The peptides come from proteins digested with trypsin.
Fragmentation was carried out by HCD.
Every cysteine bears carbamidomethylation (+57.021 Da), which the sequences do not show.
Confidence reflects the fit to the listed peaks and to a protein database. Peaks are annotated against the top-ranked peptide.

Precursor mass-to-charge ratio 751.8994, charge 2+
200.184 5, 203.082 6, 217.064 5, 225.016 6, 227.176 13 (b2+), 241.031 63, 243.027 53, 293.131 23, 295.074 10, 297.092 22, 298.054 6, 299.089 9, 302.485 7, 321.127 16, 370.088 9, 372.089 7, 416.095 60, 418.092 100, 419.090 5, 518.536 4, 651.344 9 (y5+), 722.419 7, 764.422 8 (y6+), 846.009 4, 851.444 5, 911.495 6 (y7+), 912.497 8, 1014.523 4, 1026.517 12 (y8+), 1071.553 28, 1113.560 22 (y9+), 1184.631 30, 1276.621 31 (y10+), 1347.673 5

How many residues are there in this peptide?
A total of 12 residues.

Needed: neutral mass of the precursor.
Subtract 1.00728 from the m/z and multiply the result by 2: 1501.784 Da.

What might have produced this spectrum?
LLYSDFLTFLDR
Posterior probability: 99%

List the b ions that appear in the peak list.
b2.

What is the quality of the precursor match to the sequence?
We calculate m/z 751.8981, so the error is +1.7 ppm.

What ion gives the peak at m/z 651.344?
Peak m/z 651.344 -> y5+: the last 5 residues (TFLDR), charge 1+.

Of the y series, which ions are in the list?
y5, y6, y7, y8, y9 and y10.